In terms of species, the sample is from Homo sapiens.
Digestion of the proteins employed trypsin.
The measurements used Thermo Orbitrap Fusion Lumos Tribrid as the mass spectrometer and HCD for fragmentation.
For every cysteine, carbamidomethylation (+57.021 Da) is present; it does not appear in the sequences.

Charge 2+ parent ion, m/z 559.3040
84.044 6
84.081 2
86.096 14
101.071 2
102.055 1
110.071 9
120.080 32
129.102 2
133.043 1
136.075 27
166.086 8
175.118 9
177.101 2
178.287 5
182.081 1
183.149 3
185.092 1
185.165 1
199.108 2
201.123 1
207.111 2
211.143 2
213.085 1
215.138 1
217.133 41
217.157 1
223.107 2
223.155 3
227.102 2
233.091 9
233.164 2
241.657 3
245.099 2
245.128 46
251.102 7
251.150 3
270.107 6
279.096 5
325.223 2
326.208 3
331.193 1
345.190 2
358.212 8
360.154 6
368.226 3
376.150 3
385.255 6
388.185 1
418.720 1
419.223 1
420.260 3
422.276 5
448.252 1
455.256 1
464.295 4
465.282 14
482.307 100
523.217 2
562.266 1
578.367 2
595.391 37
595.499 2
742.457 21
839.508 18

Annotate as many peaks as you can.
y1 at 175.118, y3 at 385.255, y4 at 482.307, y4²⁺ at 241.657, y5 at 595.391, y6 at 742.457, y7 at 839.508, y7²⁺ at 420.260, b2 at 279.096, b3 at 376.150, b4 at 523.217, y3-NH3 at 368.226, y4-H2O at 464.295, y4-NH3 at 465.282, y5-NH3 at 578.367, a2 at 251.102, int(LP-CO) at 183.149, int(DP-CO) at 185.092, int(LP) at 211.143, int(DP) at 213.085, int(PF-CO) at 217.133, int(PF) at 245.128, int(PFL) at 358.212, int(DPF) at 360.154, imm L/I at 86.096, imm F at 120.080, imm Y at 136.075

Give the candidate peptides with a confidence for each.
YDPFLPPLR (0.99)

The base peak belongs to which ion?
You are looking at y4 at m/z 482.307, which corresponds to the last 4 residues (PPLR), charge 1+.

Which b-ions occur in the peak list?
b2, b3 and b4.

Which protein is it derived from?
Carbonic anhydrase-related protein 11 (CA11, O75493), residues 80 to 88.

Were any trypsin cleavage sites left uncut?
None present.